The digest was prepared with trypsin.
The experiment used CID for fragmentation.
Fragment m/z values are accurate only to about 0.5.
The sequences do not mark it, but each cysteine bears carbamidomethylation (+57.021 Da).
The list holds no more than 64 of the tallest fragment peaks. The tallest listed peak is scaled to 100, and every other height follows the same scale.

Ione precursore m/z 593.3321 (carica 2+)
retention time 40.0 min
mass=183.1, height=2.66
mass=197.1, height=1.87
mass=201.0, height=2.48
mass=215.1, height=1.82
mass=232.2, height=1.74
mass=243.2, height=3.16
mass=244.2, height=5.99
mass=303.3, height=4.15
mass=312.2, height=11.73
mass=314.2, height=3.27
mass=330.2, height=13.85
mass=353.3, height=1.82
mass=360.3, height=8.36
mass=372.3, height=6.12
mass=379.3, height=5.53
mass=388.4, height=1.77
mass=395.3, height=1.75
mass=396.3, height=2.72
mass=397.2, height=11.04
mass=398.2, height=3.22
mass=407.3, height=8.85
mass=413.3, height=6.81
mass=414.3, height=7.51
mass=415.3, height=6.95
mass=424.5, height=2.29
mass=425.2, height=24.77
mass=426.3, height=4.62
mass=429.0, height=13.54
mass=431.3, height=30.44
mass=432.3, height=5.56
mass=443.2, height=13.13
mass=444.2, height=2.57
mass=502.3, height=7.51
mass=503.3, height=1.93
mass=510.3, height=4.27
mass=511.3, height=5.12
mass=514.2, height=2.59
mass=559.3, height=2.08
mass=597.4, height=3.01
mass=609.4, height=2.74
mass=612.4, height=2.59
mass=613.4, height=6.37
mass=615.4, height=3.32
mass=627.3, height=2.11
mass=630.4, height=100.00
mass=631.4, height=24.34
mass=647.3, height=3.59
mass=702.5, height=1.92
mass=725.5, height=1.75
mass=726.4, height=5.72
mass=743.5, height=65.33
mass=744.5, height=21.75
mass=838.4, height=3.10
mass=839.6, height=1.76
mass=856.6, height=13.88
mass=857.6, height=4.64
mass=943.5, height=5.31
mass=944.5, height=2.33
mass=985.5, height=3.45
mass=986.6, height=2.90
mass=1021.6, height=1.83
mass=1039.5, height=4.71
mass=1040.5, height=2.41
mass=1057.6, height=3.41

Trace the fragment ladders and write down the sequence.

The uncharged mass of the precursor at m/z 593.3321 (2+) is 1184.650 Da.

y series, C-terminal residue first, counted from water plus a proton (19.018):
y2 303.3: +284.3 = perhaps F + H, or H + M(+15.99), or K/Q + R (order unknown)
y3 360.3: +57.0 = G
y4 431.3: +71.0 = A
y5 559.3: +128.0 = K/Q
y6 630.4: +71.1 = A
y7 743.5: +113.1 = L/I
y8 856.6: +113.1 = L/I
y9 985.5: +128.9 = E
How far from the last y ion to MH+? 200.2 = perhaps A + E, or L/I + S, or T + V (order unknown)

b series read N-terminus first; origin at a proton (1.007):
b2 201.0: +200.0 = perhaps A + E, or L/I + S, or T + V (order unknown)
b3 330.2: +129.2 = E
b4 443.2: +113.0 = L/I
b6 627.3: +184.1 = perhaps A + L/I, or P + S (order unknown)
b 1039.5: +412.2 = an open gap
Remaining mass between the last b ion and MH+ - H2O: 128.1 = K/Q

Joining the ladders at b 1039.5 and y 303.3: 156.1 = R

Sequence with mass gaps: [gap 200.0]ELLA(K/Q)AGR(K/Q). Read L as L or I.

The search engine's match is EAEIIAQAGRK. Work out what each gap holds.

EA weighs 200.080, for the gap of 200.0.
The peptide's calculated mass is 1184.651 Da.

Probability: 99%
Peak annotations: b2-H2O+ (183.1) | b2+ (201.0) | y2+ (303.3) | b3-H2O+ (312.2) | b3+ (330.2) | y3+ (360.3) | y7++ (372.3) | y4-H2O+ (413.3) | y4-NH3+ (414.3) | b4-H2O+ (425.2) | b4-H2O+ M+1 (426.3) | y8++ (429.0) | y4+ (431.3) | y4+ M+1 (432.3) | b4+ (443.2) | b4+ M+1 (444.2) | y5+ (559.3) | b6-H2O+ (609.4) | y6-H2O+ (612.4) | y6-NH3+ (613.4) | b6+ (627.3) | y6+ (630.4) | y6+ M+1 (631.4) | y7-NH3+ (726.4) | y7+ (743.5) | y7+ M+1 (744.5) | y8+ (856.6) | y8+ M+1 (857.6) | y9+ (985.5) | b10+ (1039.5) | b10+ M+1 (1040.5)